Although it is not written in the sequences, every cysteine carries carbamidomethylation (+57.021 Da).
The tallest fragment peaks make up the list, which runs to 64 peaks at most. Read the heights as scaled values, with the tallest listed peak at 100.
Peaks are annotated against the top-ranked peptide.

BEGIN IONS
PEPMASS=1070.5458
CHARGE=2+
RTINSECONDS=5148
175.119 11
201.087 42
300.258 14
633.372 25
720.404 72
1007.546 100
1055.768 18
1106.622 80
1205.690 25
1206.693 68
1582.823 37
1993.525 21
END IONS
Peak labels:
| m/z | ion |
|---|---|
| 175.119 | y1 |
| 633.372 | y5 |
| 720.404 | y6 |
| 1007.546 | y9 |
| 1106.622 | y10 |
| 1205.690 | y11 |
| 201.087 | b2 |
Best match: AEVEEYDVVVSTVSPTFIR (prob. 90%)
Formula: C96H150N22O33 | Calculated mass: 2139.0736 Da | Precursor mass error: +1.6 ppm | Share of listed intensity explained: 69% | Bonds covered: 7 of 18 | Protein match: Dehydrogenase/reductase SDR family member 7C (Dhrs7c, Q8CHS7) | Precursor neutral mass: 2139.077 Da

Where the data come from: The origin of the sample is Mus musculus. Conditions of this sample: material: soleus muscle fiber sarcoplasm, laser-microdissected; extract: tryptic digest. enzyme=trypsin. Data were collected on Q Exactive.